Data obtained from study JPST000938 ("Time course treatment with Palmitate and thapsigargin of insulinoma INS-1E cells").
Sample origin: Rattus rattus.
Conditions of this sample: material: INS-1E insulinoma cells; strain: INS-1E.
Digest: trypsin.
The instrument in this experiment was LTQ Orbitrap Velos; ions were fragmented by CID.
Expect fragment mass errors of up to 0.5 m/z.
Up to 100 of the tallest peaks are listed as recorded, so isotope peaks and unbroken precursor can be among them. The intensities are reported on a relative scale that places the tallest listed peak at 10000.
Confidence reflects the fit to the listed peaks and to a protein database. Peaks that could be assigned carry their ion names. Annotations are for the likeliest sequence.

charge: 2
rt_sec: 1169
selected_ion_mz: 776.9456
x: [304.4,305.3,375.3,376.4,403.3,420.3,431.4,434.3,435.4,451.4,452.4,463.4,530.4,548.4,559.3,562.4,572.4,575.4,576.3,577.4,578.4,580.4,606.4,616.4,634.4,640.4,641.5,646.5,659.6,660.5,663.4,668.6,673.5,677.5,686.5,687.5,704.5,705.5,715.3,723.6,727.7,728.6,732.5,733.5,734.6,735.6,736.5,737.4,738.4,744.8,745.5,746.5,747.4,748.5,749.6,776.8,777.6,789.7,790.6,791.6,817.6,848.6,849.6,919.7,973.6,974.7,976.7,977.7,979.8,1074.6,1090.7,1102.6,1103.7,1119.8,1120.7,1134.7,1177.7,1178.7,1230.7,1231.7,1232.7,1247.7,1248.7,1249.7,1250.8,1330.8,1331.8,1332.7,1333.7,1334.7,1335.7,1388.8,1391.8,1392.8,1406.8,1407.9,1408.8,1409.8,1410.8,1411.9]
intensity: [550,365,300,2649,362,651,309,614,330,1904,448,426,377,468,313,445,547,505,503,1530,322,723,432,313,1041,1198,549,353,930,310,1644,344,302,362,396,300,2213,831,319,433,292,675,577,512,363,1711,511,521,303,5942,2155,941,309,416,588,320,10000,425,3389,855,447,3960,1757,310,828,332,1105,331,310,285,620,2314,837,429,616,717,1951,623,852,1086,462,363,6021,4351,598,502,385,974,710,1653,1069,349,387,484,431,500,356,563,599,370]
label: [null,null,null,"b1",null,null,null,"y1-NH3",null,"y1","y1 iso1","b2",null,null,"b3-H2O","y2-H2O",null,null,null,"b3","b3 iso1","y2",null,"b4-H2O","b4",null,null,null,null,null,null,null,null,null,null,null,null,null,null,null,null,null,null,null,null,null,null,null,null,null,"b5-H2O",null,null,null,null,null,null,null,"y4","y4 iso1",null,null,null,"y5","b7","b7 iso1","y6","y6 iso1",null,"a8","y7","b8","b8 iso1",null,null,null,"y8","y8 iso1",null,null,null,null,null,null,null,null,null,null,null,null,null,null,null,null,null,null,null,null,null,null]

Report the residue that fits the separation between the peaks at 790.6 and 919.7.
Subtraction gives 129.1, which matches the residue mass of glutamate (E) (129.0).

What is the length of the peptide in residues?
Number of residues: 9.

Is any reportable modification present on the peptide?
Yes, as follows: an iTRAQ 8-plex tag on the N-terminus and an iTRAQ 8-plex tag on K9.

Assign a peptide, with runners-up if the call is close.
(+304.21)-ASNGEPLEK(+304.21)
How sure: 99%

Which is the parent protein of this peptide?
Migration and invasion enhancer 1 (Mien1, D3ZSU7, Rattus norvegicus), residues 96 to 104.